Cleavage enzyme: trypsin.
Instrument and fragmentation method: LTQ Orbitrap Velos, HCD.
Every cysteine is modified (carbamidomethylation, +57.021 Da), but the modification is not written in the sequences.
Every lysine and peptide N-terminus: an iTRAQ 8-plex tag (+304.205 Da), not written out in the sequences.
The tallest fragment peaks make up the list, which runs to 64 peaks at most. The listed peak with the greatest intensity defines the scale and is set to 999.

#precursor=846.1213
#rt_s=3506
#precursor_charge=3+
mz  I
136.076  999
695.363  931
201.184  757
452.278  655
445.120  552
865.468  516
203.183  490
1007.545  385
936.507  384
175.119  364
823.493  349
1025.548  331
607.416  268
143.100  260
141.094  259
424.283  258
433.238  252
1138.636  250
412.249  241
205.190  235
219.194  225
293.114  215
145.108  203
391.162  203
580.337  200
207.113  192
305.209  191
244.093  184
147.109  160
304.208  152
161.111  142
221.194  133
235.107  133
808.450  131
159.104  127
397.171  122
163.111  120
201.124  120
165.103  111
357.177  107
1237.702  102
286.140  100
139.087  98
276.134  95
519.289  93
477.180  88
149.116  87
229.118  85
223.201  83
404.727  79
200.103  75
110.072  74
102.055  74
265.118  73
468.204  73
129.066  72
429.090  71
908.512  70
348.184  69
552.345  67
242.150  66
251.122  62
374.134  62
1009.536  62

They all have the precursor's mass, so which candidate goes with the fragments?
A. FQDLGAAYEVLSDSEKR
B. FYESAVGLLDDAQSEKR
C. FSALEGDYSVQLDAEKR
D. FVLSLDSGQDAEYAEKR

A = FQDLGAAYEVLSDSEKR. Tally of matched b and y ions: 15 for A, 6 for B, 4 for C and 4 for D.

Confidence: 0.99
Ion assignments: 102.055: E immonium; 129.066: int. GA; 136.076: Y immonium; 175.119: y1; 200.103: int. GAA; 201.124: int. LS; 207.113: int. AY-CO; 229.118: int. DL; 235.107: int. AY; 242.150: int. LGA; 244.093: int. QD; 265.118: int. YE-CO; 286.140: int. DLG; 293.114: int. YE; 304.208: y2^2+; 305.209: whole tag; 357.177: int. QDL; 412.249: y4^2+; 424.283: a1; 452.278: b1; 552.345: a2; 580.337: b2; 607.416: y2; 695.363: b3; 808.450: b4; 823.493: y4; 865.468: b5; 908.512: a6; 936.507: b6; 1007.545: b7; 1025.548: y6; 1138.636: y7; 1237.702: y8